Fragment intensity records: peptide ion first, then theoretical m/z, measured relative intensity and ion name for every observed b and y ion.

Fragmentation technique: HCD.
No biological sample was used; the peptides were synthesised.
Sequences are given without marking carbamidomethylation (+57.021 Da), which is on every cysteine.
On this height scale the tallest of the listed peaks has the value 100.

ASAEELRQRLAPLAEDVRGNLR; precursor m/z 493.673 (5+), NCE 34
159.076 4 b2+
175.119 8 y1+
357.722 100 y6++
415.236 3 y7++
459.267 3 y4+
475.272 11 y13+++
479.757 1 y8++
515.275 3 y9++
577.817 12 b10++
613.336 2 b11++
620.344 3 y11++
718.404 1 b13++

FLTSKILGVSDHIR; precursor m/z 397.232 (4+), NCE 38
175.119 39 y1+
213.135 20 y3++
261.160 9 b2+
270.648 7 y4++
288.203 27 y2+
314.164 19 y5++
363.698 6 y6++
392.209 13 y7++
425.262 100 y3+
448.751 8 y8++
540.289 21 y4+
627.321 86 y5+
726.389 12 y6+
783.411 71 y7+
896.495 39 y8+
1009.579 11 y9+

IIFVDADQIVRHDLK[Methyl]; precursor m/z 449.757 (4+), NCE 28
161.128 9 y1+
227.175 15 b2+
261.161 7 y6+++
274.213 70 y2+
374.244 4 b3+
391.238 4 y6++
447.780 8 y7++
511.809 14 y8++
569.322 9 y9++
588.339 2 b5+
604.841 20 y10++
662.354 100 y11++
682.399 1 y5+
711.889 40 y12++
781.468 2 y6+
785.423 10 y13++

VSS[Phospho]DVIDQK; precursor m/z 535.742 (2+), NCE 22
147.113 17 y1+
187.108 76 b2+
275.171 77 y2+
354.106 14 b3+
390.198 87 y3+
469.133 16 b4+
486.208 40 y8++
503.282 73 y4+
568.201 26 b5+
602.351 22 y5+
681.286 15 b6+
717.378 23 y6+
796.312 42 b7+
884.376 96 y7+
971.408 100 y8+

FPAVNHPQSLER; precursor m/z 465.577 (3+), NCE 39
175.119 26 y1+
245.128 4 b2+
304.162 3 y2+
365.198 17 y6++
417.246 3 y3+
433.728 9 y7++
490.749 5 y8++
504.278 22 y4+
540.283 4 y9++
575.802 11 y10++
624.328 2 y11++
632.336 20 y5+
729.389 100 y6+
866.448 10 y7+
980.491 9 y8+
1079.559 2 y9+

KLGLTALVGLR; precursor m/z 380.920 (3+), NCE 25
175.119 10 y1+
222.650 10 y4++
279.192 3 y5++
288.203 5 y2+
345.224 100 y3+
412.292 5 b4+
444.293 94 y4+
513.340 7 b5+
557.377 21 y5+
584.377 62 b6+
628.414 5 y6+
697.461 40 b7+

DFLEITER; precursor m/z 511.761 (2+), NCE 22
175.119 3 y1+
263.103 84 b2+
304.162 5 y2+
376.187 30 b3+
380.714 30 y6++
405.209 31 y3+
454.248 4 y7++
505.229 21 b4+
518.293 59 y4+
618.313 5 b5+
647.336 100 y5+
719.361 1 b6+
760.420 97 y6+

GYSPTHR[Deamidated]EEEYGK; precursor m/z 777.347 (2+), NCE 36
147.113 42 y1+
204.134 100 y2+
221.092 65 b2+
308.124 16 b3+
367.198 70 y3+
496.240 22 y4+
524.738 6 y8++
623.789 7 y10++
625.283 25 y5+
643.283 7 b6+
667.305 10 y11++
754.325 50 y6+
1058.454 5 b9+
1187.496 5 b10+

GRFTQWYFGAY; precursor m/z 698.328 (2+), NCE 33
182.081 100 y1+
214.130 3 b2+
253.118 29 y2+
310.140 9 y3+
361.198 2 b3+
388.696 5 b6++
457.208 12 y4+
462.246 5 b4+
470.227 7 b7++
543.761 3 b8++
572.272 8 b9++
590.305 30 b5+
607.791 2 b10++
776.384 43 b6+
939.447 56 b7+
1086.516 27 b8+
1143.537 32 b9+
1214.574 15 b10+

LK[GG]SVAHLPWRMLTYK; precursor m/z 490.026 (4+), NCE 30
147.113 13 y1+
310.176 6 y2+
356.229 3 b2+
365.532 4 y8+++
375.716 29 b6++
411.224 3 y3+
432.259 8 b7++
443.261 3 b3+
448.913 8 y10+++
472.592 8 y11+++
499.268 2 y7++
524.308 2 y4+
534.626 24 y13+++
542.330 2 b4+
547.794 100 y8++
549.977 2 b13+++
604.336 30 y9++
613.367 16 b5+
615.338 15 y14+++
655.348 2 y5+
672.866 8 y10++
708.384 14 y11++
750.426 11 b6+
757.919 6 y12++
773.937 2 b12++
801.435 18 y13++
811.449 2 y6+
824.461 5 b13++
863.510 2 b7+
997.529 1 y7+
1094.582 8 y8+
1207.666 2 y9+

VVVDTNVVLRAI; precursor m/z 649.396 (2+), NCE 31
132.102 2 y1+
199.144 100 b2+
203.139 4 y2+
298.213 9 b3+
359.240 22 y3+
413.239 6 b4+
443.279 2 y8++
472.324 23 y4+
514.287 3 b5+
548.330 3 b10++
550.327 3 y10++
571.393 46 y5+
628.330 7 b6+
670.461 20 y6+
727.398 6 b7+
784.504 25 y7+
885.552 31 y8+
1000.579 57 y9+
1095.652 2 b10+
1099.647 83 y10+
1198.715 5 y11+

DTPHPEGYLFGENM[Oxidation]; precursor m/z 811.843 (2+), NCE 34
166.053 71 y1+
217.082 4 b2+
280.096 100 y2+
314.135 2 b3+
409.139 4 y3+
451.194 51 b4+
466.160 13 y4+
505.733 3 b9++
548.246 3 b5+
579.267 1 b10++
607.777 2 b11++
613.229 11 y5+
677.289 10 b6+
726.313 1 y6+
734.310 12 b7+
897.374 48 b8+
1010.458 70 b9+
1157.526 28 b10+
1172.493 2 y10+
1214.548 14 b11+
1343.590 12 b12+
1457.633 3 b13+

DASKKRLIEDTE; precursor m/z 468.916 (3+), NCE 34
148.060 100 y1+
187.071 21 b2+
249.108 12 y2+
274.103 4 b3+
343.701 3 b6++
400.243 3 b7++
456.785 14 b8++
521.306 31 b9++
578.820 68 b10++
609.838 2 y10++
629.344 34 b11++
912.562 1 b8+